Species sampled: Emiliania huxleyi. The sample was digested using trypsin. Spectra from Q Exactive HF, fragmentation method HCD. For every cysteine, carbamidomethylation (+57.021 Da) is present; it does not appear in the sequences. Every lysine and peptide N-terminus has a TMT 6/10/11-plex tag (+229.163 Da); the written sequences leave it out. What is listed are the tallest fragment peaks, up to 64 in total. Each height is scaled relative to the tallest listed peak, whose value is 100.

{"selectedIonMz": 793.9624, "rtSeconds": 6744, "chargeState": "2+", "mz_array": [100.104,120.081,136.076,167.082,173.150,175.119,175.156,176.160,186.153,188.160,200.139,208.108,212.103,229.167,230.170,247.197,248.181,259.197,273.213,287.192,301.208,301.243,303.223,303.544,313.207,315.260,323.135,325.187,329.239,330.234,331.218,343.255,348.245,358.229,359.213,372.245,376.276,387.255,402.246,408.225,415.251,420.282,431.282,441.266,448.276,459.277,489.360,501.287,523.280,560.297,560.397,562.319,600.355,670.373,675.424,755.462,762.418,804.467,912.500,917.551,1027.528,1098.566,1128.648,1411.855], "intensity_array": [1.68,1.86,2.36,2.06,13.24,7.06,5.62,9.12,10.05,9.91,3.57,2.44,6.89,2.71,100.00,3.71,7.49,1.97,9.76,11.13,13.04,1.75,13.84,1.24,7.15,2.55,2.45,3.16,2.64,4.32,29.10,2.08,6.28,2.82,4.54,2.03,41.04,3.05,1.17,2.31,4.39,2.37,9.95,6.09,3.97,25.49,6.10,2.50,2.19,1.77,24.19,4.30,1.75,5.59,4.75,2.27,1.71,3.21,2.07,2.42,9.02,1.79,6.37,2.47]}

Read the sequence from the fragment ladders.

The 2+ precursor ion, m/z 793.9624, has neutral mass 1585.910 Da.

y ions: C-terminus first, starting mass water plus a proton (19.018):
y1 376.276: +357.258 = K(+229.16)
y2 489.360: +113.084 = L/I
y3 560.397: +71.037 = A
y4 675.424: +115.027 = D
y5 804.467: +129.043 = E
y6 917.551: +113.084 = L/I
y8 1128.648: +211.097 = perhaps N + P (order unknown)
Remaining mass between the last y ion and MH+: 458.27 = perhaps Q + T, after taking off the terminal +229.16 (order unknown)

b ladder as read from the N-terminus, with a proton (1.007) as the base:
b1 331.218: +330.211 = T with the terminal +229.16
b2 459.277: +128.059 = Q
b4 670.373: +211.096 = perhaps N + P (order unknown)
b6 912.500: +242.127 = perhaps E + L/I (order unknown)
b7 1027.528: +115.028 = D
b8 1098.566: +71.038 = A
From the last b ion to the whole peptide (MH+, less water): 470.34 = perhaps K(+229.16) + L/I (order unknown)

Putting the steps together: TQ[gap 211.096]LEDALK. This is not a full sequence. Read L as L or I.

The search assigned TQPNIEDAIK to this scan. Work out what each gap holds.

Gap 211.096 -> PN (211.096)
Its calculated mass is 1585.908 Da, and the precursor gives 1585.910.

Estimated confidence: near certain
What each peak is: cleaved tag at 230.170; a1 at 303.223; internal PNI at 325.187; b1 at 331.218; y1 at 376.276; a2 at 431.282; b2-H2O at 441.266; b2 at 459.277; y2 at 489.360; y3 at 560.397; b4 at 670.373; y4 at 675.424; y5 at 804.467; b6 at 912.500; y6 at 917.551; b7 at 1027.528; b8 at 1098.566; y8 at 1128.648